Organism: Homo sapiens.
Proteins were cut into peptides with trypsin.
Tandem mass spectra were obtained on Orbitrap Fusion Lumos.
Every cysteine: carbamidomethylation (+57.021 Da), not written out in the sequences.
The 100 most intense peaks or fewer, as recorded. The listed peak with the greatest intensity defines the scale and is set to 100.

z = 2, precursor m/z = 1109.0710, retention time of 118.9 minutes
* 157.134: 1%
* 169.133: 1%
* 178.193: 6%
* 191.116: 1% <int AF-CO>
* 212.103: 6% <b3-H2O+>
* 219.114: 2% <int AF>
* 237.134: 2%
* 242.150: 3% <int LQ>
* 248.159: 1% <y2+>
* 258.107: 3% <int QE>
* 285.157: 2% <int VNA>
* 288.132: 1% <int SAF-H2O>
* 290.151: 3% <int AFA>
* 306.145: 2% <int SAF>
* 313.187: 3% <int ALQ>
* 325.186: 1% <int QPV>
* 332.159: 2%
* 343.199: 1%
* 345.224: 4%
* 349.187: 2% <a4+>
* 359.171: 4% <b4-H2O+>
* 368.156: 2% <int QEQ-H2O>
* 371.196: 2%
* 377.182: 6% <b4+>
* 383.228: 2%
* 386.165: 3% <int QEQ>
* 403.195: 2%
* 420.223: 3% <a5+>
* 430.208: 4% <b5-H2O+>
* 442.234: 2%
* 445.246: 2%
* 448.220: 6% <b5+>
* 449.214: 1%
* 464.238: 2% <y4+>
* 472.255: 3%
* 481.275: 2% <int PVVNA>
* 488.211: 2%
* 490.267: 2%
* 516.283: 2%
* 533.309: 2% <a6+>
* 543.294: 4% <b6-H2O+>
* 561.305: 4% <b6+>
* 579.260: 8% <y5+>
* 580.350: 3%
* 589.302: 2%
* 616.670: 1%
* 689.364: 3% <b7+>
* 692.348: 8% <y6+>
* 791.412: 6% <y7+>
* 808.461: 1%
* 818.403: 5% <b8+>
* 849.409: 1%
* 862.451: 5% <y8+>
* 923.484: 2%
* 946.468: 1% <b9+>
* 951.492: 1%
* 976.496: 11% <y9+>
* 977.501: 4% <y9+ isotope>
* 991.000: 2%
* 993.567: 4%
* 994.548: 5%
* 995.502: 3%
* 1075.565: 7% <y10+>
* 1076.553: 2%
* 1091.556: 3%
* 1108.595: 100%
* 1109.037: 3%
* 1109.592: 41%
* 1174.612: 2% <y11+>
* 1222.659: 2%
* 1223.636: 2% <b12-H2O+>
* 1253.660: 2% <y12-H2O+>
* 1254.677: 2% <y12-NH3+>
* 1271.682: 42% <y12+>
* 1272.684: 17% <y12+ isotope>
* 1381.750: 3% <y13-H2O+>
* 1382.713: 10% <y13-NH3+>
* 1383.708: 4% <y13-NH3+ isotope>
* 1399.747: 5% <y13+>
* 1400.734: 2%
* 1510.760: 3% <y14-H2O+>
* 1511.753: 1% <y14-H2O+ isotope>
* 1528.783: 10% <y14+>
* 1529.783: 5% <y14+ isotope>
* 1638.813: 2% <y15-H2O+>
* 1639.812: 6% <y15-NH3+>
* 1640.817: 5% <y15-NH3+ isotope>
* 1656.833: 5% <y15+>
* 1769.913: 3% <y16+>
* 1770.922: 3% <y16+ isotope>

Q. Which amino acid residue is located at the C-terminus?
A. K, that is, lysine.

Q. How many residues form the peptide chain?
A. Residues: 21.

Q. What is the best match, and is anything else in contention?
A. ASAFALQEQPVVNAVIDDTTK
Posterior probability: 0.99

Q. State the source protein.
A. Dihydrolipoyllysine-residue succinyltransferase component of 2-oxoglutarate dehydrogenase complex, mitochondrial (DLST, P36957), residues 287 to 307.

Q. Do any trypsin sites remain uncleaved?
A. Missed cleavages: none.